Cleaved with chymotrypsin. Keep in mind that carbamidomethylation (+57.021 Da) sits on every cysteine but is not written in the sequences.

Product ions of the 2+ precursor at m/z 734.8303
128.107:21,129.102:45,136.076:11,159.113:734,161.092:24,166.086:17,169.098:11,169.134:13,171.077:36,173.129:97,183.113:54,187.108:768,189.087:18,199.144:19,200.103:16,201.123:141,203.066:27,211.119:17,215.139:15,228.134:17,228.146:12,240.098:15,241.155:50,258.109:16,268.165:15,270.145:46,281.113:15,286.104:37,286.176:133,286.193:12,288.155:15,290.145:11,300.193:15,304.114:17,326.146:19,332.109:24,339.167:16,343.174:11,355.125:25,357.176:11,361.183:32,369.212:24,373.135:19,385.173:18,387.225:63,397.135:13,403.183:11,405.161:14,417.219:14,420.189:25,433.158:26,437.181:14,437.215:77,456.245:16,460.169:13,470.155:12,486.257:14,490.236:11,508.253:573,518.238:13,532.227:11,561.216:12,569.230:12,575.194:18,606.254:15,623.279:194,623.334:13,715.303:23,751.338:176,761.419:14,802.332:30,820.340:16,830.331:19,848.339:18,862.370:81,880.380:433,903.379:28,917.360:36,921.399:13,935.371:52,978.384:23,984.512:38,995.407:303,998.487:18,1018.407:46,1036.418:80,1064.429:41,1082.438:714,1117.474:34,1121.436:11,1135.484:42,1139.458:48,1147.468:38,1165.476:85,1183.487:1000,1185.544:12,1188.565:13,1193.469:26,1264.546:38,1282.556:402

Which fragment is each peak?
a(2)+ 159.113
int TS-CO 161.092
y(1)+ 166.086
b(2)-H2O+ 169.098
int TS-H2O 171.077
int VT-CO 173.129
int VT-H2O 183.113
b(2)+ 187.108
int TS 189.087
int VV 199.144
int VT 201.123
int SD 203.066
int AR 228.146
int EQ-H2O 240.098
int EQ 258.109
b(3)-H2O+ 268.165
int VTS-H2O 270.145
y(2)+ 281.113
int TSD-H2O 286.104
b(3)+ 286.176
int VTS 288.155
int VVT 300.193
int TSD 304.114
int SDE 332.109
int DAR 343.174
int DEQ-H2O 355.125
b(4)-H2O+ 369.212
int DEQ 373.135
b(4)+ 387.225
int VTSD 403.183
y(3)-NH3+ 420.189
int TSDE 433.158
y(3)+ 437.215
b(5)-H2O+ 456.245
int SDEQ 460.169
y(4)+ 508.253
y(5)-NH3+ 606.254
y(5)+ 623.279
y(6)+ 751.338
y(7)-H2O+ 862.370
y(7)+ 880.380
y(8)-NH3+ 978.384
y(8)+ 995.407
y(9)-H2O+ 1064.429
y(9)+ 1082.438
y(10)-H2O+ 1165.476
y(10)+ 1183.487
y(11)-H2O+ 1264.546
y(11)+ 1282.556

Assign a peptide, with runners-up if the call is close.
SVVTSDEQDARDF, 99%

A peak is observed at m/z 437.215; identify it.
The ion y(3)+ gives the peak at m/z 437.215; it corresponds to the last 3 residues (RDF), charge 1+.